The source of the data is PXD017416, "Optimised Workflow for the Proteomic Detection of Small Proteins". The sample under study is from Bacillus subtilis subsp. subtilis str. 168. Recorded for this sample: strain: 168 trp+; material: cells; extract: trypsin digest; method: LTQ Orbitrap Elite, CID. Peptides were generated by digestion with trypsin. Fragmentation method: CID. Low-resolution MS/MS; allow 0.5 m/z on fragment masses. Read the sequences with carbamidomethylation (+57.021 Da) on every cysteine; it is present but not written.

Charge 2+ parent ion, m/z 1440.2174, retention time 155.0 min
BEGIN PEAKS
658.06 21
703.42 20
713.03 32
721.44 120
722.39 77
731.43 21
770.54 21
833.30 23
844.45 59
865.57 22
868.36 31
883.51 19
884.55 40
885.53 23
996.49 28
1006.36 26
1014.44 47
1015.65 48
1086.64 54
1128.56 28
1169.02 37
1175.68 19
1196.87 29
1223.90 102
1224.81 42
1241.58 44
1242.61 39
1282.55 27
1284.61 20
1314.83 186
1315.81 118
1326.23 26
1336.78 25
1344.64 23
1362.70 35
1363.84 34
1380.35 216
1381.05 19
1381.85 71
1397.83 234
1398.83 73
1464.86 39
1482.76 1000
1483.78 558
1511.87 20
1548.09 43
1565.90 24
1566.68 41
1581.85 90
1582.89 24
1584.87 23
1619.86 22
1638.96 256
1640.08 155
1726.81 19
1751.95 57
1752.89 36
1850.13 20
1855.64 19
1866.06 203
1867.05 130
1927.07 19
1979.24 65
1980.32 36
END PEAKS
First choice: ENIDAGMLGINLGVPAPMAFFPFSGWK
Probability correct: 99%
Competing matches: nothing close
Chemical formula: C135H199N31O35S2
Error: +0.6 ppm
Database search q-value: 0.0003
Protein's organism: Bacillus subtilis
Order not shown by the fragments: E1-M7, P15-A16, P17-M18, P22-K27
Ions assigned:
y6	721.44
y8	1015.65
y9	1086.64
y11	1314.83
y13	1482.76
y14	1581.85
y15	1638.96
y16	1751.95
y17	1866.06
y18	1979.24
b7	731.43
b8	844.45
b10	1014.44
b11	1128.56
b12	1241.58
b14	1397.83
b16	1565.90
y13-H2O	1464.86
b9-H2O	883.51
b9-NH3	884.55
b10-H2O	996.49
b9-NH3 13C	885.53
b12 13C	1242.61
y11 13C	1315.81
b14 13C	1398.83
y13 13C	1483.78
y14 13C	1582.89
y15 13C	1640.08
y16 13C	1752.89
y17 13C	1867.05
y18 13C	1980.32